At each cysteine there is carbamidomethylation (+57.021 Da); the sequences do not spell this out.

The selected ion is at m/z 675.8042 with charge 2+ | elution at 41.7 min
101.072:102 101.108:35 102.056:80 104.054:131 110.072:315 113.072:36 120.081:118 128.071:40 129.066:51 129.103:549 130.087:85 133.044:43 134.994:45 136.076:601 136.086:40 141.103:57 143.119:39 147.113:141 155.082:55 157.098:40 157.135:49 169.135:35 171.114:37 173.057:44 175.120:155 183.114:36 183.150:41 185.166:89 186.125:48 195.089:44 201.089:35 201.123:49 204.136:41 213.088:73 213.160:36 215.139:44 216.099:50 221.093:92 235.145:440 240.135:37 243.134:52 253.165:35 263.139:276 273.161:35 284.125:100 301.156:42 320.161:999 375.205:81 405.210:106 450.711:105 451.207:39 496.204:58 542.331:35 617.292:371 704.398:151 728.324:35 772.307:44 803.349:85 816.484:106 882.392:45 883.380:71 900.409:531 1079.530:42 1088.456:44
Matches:
1. VYGMPGEPDNSGK (99%)
Modified residues: none
Formula: C57H87N15O21S
Monoisotopic mass: 1349.5922 Da
Mass error: +1.2 ppm
Matched intensity: 70%
Backbone bonds with an ion: 8 of 12
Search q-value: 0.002
Measured neutral mass: 1349.594 Da
Cleavage: one end was not made by the enzyme
Peaks accounted for:
Imm-K: 101.108
Imm-E: 102.056
Imm-M: 104.054
y1-H2O: 129.103
y1-NH3: 130.087
Imm-Y: 136.076
y1: 147.113
PG internal: 155.082
y2-H2O: 186.125
y2: 204.136
PD internal: 213.088
YG internal: 221.093
a2: 235.145
b2: 263.139
y3-H2O: 273.161
PGE internal: 284.125
b3: 320.161
y4: 405.210
y9²⁺: 450.711
b4: 451.207
PGEPD internal: 496.204
y6: 617.292
y7-H2O: 728.324
y8: 803.349
y9-H2O: 882.392
y9-NH3: 883.380
y9: 900.409
y11: 1088.456

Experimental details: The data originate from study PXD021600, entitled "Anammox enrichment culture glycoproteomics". Organisms in this study: Candidatus Kuenenia stuttgartensis and Candidatus Brocadia sapporoensis. For digestion, trypsin was used. The instrument was Q Exactive, and the fragmentation method was HCD.